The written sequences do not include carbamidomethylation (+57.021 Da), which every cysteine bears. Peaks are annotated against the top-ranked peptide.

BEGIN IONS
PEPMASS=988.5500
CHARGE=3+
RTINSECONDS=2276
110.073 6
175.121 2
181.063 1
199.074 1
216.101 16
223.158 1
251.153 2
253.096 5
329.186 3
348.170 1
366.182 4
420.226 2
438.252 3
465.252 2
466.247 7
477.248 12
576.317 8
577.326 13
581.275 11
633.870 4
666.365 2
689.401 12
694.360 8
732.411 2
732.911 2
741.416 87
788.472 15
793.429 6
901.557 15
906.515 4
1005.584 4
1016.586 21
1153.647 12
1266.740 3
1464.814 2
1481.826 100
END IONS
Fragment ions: {"y1 +R": 175.121, "y4 +GST": 420.226, "y5 +G": 477.248, "y6 +V": 576.317, "y7 +L": 689.401, "y8 +V": 788.472, "y9 +I": 901.557, "y10 +D": 1016.586, "y11 +H": 1153.647, "y11^2": 577.326, "y12 +I": 1266.740, "y12^2": 633.870, "internal EKA": 329.186, "internal IHD": 366.182, "internal HDIV": 465.252, "immonium H": 110.073}
Top candidate: PVEKALRDAKM(ox)DKAKIHDIVLVGGSTR
Confidence: 90%
Modified residues: oxidation on M11
Precursor mass error: -3.5 ppm
From protein: Heat shock 70 kDa protein 1-like (HSPA1L, P34931)
Taxon: Homo sapiens
Stretches of unproven order: P1-K15, G24-T26

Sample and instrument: The sample originates from Homo sapiens. Method used for fragmentation: HCD.